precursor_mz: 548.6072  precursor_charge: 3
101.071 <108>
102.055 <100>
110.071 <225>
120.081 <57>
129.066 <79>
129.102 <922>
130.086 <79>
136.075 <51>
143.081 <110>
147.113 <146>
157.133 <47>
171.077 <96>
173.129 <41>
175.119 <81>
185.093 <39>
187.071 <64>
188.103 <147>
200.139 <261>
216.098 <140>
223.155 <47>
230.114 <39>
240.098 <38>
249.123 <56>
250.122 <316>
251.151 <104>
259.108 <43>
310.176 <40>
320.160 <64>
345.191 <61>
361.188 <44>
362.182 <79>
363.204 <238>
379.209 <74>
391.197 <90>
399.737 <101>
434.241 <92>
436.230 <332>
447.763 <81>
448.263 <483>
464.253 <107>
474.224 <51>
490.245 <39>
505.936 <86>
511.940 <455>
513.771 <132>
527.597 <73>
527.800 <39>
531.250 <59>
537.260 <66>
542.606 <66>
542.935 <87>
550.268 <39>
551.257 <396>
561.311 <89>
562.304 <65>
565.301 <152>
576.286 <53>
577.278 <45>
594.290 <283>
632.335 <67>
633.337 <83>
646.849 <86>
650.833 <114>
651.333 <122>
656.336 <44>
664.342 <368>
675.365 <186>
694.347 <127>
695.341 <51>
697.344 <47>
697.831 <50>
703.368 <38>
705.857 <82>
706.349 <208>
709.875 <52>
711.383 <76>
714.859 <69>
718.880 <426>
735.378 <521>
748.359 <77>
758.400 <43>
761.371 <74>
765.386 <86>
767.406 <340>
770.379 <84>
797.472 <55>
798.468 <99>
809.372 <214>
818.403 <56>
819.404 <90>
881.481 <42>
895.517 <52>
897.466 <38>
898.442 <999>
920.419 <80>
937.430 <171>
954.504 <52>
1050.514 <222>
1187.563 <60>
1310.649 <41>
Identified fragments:
y1 +K 147.113
y2 +C 250.122
y3 +I 363.204
y4 +T 464.253
y5 +T 565.301
y6 +E 694.347
y7 +D 809.372
y8 +Q 937.430
y9 +L 1050.514
y10 +H 1187.563
y11++ +L 650.833
y12++ +Q 714.859
y13++ +T 765.386
b2 +NT 216.098
y1-H2O 129.102
y1-NH3 130.086
y12-H2O++ 705.857
y12-NH3++ 706.349
b5-H2O 576.286
b5-NH3 577.278
b6-H2O++ 345.191
b9-H2O++ 531.250
a2 188.103
precursor-H2O+++ 542.606
precursor-NH3+++ 542.935
internal QLH 379.209
immonium Q 101.071
immonium E 102.055
immonium H 110.071
y11++ isotope 651.333
Interpretation: NTQLHLQDETTICK [99%]
Calculated monoisotopic mass: 1642.7985 Da
Error: +0.8 ppm
Organism: Akkermansia muciniphila
Observed mass: 1642.800 Da
Residues the ladder does not order: none

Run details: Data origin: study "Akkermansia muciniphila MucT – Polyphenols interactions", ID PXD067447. Source organism: Akkermansia muciniphila ATCC BAA-835. Conditions of this sample: strain: MucT (ATCC BAA-835); material: cells; medium: basal medium; treatment: vehicle control; time: 12 h. The peptides result from digestion with trypsin. Spectra from Orbitrap Exploris 480, fragmentation method HCD.